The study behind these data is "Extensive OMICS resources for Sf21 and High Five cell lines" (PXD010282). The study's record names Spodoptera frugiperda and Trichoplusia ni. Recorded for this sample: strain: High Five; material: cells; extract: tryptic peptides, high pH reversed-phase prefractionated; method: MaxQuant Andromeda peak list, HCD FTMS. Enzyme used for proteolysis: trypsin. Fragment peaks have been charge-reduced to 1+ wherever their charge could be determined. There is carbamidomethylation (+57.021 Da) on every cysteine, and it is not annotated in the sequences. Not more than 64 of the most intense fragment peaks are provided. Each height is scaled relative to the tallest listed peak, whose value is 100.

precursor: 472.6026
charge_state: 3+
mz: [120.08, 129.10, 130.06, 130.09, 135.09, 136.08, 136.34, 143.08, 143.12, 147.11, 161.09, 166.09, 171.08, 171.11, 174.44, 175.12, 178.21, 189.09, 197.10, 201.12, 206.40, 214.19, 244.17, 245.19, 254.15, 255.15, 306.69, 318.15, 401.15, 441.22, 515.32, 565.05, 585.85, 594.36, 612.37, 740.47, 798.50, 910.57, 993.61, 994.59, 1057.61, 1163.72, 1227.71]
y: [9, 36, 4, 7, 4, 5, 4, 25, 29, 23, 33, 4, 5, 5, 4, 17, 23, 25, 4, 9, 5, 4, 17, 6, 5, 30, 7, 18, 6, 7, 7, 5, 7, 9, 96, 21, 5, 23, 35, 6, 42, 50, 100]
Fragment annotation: 147.11 = y1 +K, 515.32 = y5, 612.37 = y6 +P, 306.69 = y6²⁺, 740.47 = y7 +K, 910.57 = y9 +GL, 1057.61 = y10 +M(ox), 585.85 = y11²⁺ +I, 1227.71 = y12 +G, 189.09 = b2 +ST, 129.10 = y1-H2O, 130.09 = y1-NH3, 201.12 = y4-NH3²⁺, 594.36 = y6-H2O, 993.61 = y10-CH4SO, 1163.72 = y12-CH4SO, 171.08 = b2-H2O, 161.09 = a2, 143.12 = internal GI-CO, 171.11 = internal GI, 318.15 = internal GIM(ox)
Possible identities:
* STGIM(ox)GLKPPTGLK, probability 0.99
PTMs: oxidation on M5 | Chemical formula: C62H110N16O19S | Precursor error: +0.4 ppm | Bonds covered: 8 of 13 | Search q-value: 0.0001 | Source protein: Uncharacterized protein LOC113501095 isoform X1 (LOC113501095, A0A7E5WB21) | Residues: 12-25 | Protein's organism: Trichoplusia ni | Precursor neutral mass: 1414.786 Da